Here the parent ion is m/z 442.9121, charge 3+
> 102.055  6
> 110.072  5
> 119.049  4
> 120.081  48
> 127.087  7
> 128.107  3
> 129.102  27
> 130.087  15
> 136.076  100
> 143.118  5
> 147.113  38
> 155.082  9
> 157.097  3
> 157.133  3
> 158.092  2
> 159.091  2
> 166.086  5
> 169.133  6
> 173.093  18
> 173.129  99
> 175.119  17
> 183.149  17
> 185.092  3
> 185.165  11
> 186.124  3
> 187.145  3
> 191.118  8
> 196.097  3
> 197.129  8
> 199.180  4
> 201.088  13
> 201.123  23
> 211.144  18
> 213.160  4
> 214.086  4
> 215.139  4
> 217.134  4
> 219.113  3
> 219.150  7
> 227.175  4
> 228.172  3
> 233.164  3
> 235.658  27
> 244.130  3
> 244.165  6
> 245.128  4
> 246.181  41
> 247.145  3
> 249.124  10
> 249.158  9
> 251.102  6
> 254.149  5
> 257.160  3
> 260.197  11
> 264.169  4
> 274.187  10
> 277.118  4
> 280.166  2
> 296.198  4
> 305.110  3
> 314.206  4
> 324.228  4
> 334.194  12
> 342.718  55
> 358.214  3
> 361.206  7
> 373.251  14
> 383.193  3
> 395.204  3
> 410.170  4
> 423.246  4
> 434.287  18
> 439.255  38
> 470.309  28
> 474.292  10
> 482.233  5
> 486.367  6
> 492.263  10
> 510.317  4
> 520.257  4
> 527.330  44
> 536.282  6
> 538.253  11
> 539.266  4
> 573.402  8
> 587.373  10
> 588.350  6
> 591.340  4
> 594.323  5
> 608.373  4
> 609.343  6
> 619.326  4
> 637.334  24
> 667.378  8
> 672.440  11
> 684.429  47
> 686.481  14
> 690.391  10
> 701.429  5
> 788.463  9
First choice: KFFDVYGPVVR
Assignment confidence: very strong
Alternatives: none in contention
Mods: none | Share of listed intensity explained: 29% | Backbone bonds with an ion: 5 of 10 | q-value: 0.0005 | Observed mass: 1325.714 Da
Labelled peaks: y1 = 175.119, y2 = 274.187, y4 = 470.309, y4(2+) = 235.658, y5 = 527.330, y5(2+) = 264.169, y6 = 690.391, b5 = 637.334, y1-17 = 158.092, y2-17 = 257.160, b4-18 = 520.257, b5-18 = 619.326, a5 = 609.343, int GPV = 254.149, int PVV = 296.198, int FFD = 410.170, imm(F) = 120.081, imm(Y) = 136.076

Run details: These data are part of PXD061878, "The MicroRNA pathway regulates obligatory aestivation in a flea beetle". The sample was taken from Psylliodes chrysocephalus. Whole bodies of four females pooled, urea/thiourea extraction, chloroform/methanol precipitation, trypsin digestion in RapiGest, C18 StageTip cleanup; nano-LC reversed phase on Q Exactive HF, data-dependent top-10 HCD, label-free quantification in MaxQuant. Sample conditions: material: whole body, adult females (pool of 4). Cleavage enzyme: trypsin. For these spectra the fragmentation method was HCD.